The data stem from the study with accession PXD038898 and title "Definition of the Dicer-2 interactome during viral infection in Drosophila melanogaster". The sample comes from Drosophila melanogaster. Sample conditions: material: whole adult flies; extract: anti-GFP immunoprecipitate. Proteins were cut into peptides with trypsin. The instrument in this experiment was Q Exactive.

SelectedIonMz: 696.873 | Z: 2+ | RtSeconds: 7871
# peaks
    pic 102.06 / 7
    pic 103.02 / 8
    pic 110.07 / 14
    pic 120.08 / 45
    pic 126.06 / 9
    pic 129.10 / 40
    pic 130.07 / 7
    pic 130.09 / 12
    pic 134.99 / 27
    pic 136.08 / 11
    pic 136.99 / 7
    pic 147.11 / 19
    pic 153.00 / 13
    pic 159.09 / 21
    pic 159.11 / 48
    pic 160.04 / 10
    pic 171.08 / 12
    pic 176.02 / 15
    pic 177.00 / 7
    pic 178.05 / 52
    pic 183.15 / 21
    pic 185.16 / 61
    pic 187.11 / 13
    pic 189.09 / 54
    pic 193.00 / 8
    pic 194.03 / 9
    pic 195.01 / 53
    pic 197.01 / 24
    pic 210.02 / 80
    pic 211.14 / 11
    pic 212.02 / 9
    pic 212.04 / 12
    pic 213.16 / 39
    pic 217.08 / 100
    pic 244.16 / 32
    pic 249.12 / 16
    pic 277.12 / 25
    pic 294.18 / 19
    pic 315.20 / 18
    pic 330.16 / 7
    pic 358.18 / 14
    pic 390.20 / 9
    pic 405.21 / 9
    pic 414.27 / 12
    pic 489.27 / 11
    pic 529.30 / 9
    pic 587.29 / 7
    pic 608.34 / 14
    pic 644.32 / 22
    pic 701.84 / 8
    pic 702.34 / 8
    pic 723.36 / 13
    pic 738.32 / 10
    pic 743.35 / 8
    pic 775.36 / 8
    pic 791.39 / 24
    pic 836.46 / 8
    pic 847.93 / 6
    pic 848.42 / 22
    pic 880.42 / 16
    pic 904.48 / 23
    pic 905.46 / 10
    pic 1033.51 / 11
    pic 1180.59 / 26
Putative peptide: IVFELFN[Deamidated]DVAPK 99%
Monoisotopic mass: 1391.7337 Da
Matched intensity: 32%
Cleavages seen: 10 of 11
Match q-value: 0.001
Protein's organism: Drosophila melanogaster
Observed mass: 1391.731 Da
Order not fixed by the main ion series: I1-V2
Peak labels: immonium E (102.06) | immonium F (120.08) | y1-H2O (129.10) | y1-NH3 (130.09) | y1 (147.11) | a2 (185.16) | b2 (213.16) | y2 (244.16) | y3 (315.20) | int FEL (390.20) | y4 (414.27) | b4 (489.27) | y5 (529.30) | y6 (644.32) | y7 (791.39) | y8 (904.48) | y9 (1033.51) | y10 (1180.59)